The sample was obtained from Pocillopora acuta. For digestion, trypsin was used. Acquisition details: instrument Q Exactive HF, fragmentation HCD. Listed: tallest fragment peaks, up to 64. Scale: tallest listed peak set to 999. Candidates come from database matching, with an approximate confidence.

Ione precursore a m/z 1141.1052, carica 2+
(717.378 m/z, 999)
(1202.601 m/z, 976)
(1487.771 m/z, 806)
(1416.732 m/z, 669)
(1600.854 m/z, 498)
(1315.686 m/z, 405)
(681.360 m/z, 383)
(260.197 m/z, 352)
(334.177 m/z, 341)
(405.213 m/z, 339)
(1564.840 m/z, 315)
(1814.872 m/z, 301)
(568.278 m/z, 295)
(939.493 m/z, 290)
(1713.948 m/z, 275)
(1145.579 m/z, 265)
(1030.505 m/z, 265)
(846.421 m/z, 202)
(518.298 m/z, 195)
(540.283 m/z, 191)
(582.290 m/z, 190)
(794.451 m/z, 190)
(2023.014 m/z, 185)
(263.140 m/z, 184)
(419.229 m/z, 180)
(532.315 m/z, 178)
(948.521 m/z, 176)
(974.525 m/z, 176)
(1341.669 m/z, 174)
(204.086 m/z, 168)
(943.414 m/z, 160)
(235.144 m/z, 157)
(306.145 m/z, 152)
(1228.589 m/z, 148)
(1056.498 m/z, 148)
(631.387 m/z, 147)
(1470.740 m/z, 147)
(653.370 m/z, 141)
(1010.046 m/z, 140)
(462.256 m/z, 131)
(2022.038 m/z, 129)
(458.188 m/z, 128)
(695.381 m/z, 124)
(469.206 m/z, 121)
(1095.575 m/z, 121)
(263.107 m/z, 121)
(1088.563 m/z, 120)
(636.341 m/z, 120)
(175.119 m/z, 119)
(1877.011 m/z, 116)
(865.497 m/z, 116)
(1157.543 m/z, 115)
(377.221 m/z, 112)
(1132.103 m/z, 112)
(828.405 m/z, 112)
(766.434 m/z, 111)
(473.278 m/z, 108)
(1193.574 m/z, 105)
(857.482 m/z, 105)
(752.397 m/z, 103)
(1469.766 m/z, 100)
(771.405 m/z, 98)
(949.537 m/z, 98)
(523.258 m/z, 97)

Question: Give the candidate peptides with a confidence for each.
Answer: YVAAYLLATLGGNKEPSASDIK
Reliability: 99%

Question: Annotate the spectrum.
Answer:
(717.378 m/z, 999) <y7>
(1202.601 m/z, 976) <y12>
(1487.771 m/z, 806) <y15>
(1416.732 m/z, 669) <y14>
(1600.854 m/z, 498) <y16>
(1315.686 m/z, 405) <y13>
(681.360 m/z, 383) <b6>
(260.197 m/z, 352) <y2>
(334.177 m/z, 341) <b3>
(405.213 m/z, 339) <b4>
(1564.840 m/z, 315) <b15>
(1814.872 m/z, 301) <none>
(568.278 m/z, 295) <b5>
(939.493 m/z, 290) <none>
(1713.948 m/z, 275) <y17>
(1145.579 m/z, 265) <y11>
(1030.505 m/z, 265) <none>
(846.421 m/z, 202) <y8>
(518.298 m/z, 195) <none>
(540.283 m/z, 191) <a5>
(582.290 m/z, 190) <none>
(794.451 m/z, 190) <b7>
(2023.014 m/z, 185) <none>
(263.140 m/z, 184) <b2>
(419.229 m/z, 180) <internal-AAYL>
(532.315 m/z, 178) <none>
(948.521 m/z, 176) <b9-H2O>
(974.525 m/z, 176) <y9>
(1341.669 m/z, 174) <none>
(204.086 m/z, 168) <none>
(943.414 m/z, 160) <none>
(235.144 m/z, 157) <a2>
(306.145 m/z, 152) <internal-AAY>
(1228.589 m/z, 148) <none>
(1056.498 m/z, 148) <none>
(631.387 m/z, 147) <none>
(1470.740 m/z, 147) <y15-NH3>
(653.370 m/z, 141) <a6>
(1010.046 m/z, 140) <y20^2+>
(462.256 m/z, 131) <y4>
(2022.038 m/z, 129) <b20>
(458.188 m/z, 128) <internal-PSASD>
(695.381 m/z, 124) <none>
(469.206 m/z, 121) <none>
(1095.575 m/z, 121) <none>
(263.107 m/z, 121) <none>
(1088.563 m/z, 120) <y10>
(636.341 m/z, 120) <none>
(175.119 m/z, 119) <none>
(1877.011 m/z, 116) <y18>
(865.497 m/z, 116) <none>
(1157.543 m/z, 115) <none>
(377.221 m/z, 112) <a4>
(1132.103 m/z, 112) <parent-H2O^2+>
(828.405 m/z, 112) <y8-H2O>
(766.434 m/z, 111) <none>
(473.278 m/z, 108) <none>
(1193.574 m/z, 105) <none>
(857.482 m/z, 105) <y17^2+>
(752.397 m/z, 103) <none>
(1469.766 m/z, 100) <y15-H2O>
(771.405 m/z, 98) <none>
(949.537 m/z, 98) <none>
(523.258 m/z, 97) <none>

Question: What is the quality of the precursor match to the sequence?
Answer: A theoretical m/z of 1141.1074 puts the error at -1.9 ppm.

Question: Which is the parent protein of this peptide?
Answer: Large ribosomal subunit protein P2 (pdam_00016913, A0A3M6UKY9, Pocillopora damicornis), residues 3 to 24.

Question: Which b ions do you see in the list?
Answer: b2, b3, b4, b5, b6, b7, b15 and b20.

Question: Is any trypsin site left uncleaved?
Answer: Yes, 1; the enzyme did not cut after K14.